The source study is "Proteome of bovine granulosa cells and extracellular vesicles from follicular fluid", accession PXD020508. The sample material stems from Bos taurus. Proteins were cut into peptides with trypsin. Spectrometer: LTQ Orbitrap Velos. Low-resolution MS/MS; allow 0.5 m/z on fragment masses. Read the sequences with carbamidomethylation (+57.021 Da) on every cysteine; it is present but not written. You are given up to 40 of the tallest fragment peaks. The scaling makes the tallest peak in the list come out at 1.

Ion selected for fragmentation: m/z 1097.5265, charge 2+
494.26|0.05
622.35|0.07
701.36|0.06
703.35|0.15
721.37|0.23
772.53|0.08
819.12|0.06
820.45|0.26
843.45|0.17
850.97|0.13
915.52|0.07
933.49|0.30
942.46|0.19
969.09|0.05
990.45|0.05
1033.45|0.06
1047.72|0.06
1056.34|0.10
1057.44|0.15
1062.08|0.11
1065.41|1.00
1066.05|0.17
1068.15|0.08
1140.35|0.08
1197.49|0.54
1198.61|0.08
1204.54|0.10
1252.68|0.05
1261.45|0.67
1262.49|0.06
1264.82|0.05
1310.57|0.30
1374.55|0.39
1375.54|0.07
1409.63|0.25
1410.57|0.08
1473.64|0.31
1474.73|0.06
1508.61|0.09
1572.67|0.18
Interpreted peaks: y5 = 701.36; y6 = 772.53; y7 = 843.45; y8 = 942.46; y9 = 1057.44; y10 = 1204.54; y11 = 1261.45; y12 = 1374.55; y13 = 1473.64; y14 = 1572.67; y15^2+ = 850.97; y18^2+ = 1033.45; y19^2+ = 1062.08; b5 = 494.26; b6 = 622.35; b7 = 721.37; b8 = 820.45; b9 = 933.49; b10 = 990.45; b12 = 1252.68; b7-18 = 703.35; b9-18 = 915.52; y11 iso1 = 1262.49; y12 iso1 = 1375.54; y13 iso1 = 1474.73
Rank 1: AGYSDKVVIGM[+15.9949]DVAASEFYR (secure)
Theoretical neutral mass: 2193.0412 Da | Share of listed intensity explained: 57% | Cleavages seen: 13 of 19 | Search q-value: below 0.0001 | Source protein: Alpha-enolase (ENO1, Q9XSJ4) | Location: 234-253 | Order not shown by the fragments: Y3-D5, S16-R20